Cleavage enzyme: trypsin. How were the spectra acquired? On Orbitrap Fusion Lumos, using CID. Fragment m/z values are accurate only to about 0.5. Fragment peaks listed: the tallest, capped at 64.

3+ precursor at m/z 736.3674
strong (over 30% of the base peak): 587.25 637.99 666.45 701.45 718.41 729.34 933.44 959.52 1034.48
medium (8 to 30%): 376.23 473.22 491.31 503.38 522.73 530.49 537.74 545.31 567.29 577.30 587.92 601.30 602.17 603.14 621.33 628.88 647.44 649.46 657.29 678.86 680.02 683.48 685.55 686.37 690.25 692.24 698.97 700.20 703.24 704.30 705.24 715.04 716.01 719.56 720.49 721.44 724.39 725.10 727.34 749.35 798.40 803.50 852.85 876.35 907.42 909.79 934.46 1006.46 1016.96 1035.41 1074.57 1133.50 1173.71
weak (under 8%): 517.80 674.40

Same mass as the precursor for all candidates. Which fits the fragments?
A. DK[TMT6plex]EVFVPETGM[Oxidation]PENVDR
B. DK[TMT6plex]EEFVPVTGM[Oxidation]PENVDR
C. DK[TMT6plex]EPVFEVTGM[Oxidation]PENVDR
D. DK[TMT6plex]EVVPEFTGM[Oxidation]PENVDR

C. b and y ions with a match: 20 for A, 21 for B, 24 for C and 19 for D.

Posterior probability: 99%
Peak annotations:
- b2, 473.22
- y4, 503.38
- y9²⁺, 517.80
- b7²⁺, 537.74
- y10²⁺, 567.29
- b8²⁺, 587.25
- b3, 602.17
- b9²⁺, 637.99
- b10²⁺, 666.45
- y12²⁺, 705.24
- y6, 729.34
- b5, 798.40
- y14²⁺, 803.50
- b13²⁺, 852.85
- y7, 876.35
- y8, 933.44
- y8 iso1, 934.46
- b15²⁺, 959.52
- b16²⁺, 1016.96
- y9, 1034.48
- y9 iso1, 1035.41
- b7, 1074.57
- y10, 1133.50
- b8, 1173.71